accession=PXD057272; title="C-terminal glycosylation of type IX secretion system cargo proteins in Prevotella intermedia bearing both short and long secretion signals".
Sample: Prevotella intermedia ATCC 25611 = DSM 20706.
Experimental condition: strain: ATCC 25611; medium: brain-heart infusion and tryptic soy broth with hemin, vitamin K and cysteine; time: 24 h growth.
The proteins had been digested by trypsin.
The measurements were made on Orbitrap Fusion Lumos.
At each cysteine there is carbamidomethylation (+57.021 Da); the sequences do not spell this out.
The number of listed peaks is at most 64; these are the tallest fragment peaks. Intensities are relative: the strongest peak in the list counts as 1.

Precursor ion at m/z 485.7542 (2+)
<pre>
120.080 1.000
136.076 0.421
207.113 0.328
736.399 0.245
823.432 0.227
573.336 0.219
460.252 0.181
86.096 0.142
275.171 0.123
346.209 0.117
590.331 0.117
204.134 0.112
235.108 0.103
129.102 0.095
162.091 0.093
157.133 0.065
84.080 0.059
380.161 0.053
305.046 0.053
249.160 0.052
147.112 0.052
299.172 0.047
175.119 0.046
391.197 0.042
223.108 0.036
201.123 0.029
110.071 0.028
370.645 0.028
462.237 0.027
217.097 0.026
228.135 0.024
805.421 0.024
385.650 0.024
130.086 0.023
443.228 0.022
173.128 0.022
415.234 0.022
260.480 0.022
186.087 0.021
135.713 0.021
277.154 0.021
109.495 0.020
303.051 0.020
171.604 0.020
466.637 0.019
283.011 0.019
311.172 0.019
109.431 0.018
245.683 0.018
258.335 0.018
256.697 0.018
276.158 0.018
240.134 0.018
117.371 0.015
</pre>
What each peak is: Imm-K-NH3 at 84.080, Imm-L/I at 86.096, Imm-F at 120.080, y1-H2O at 129.102, y1-NH3 at 130.086, Imm-Y at 136.076, y1 at 147.112, internal NA at 186.087, y2 at 204.134, a2 at 207.113, b2-H2O at 217.097, internal LN at 228.135, b2 at 235.108, internal YL-CO at 249.160, y3 at 275.171, internal YL at 277.154, internal LNA at 299.172, y4 at 346.209, b3-H2O at 380.161, internal YLN at 391.197, y5-NH3 at 443.228, y5 at 460.252, internal YLNA at 462.237, y6 at 573.336, y7 at 736.399, y8-H2O at 805.421, y8 at 823.432
Matches:
1. FSYLNAAGK | confident
Modified residues: none
Calculated mass: 969.4920 Da
Explained intensity: 82%
Cleavages seen: 8 of 8
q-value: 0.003
Order taken from the database: none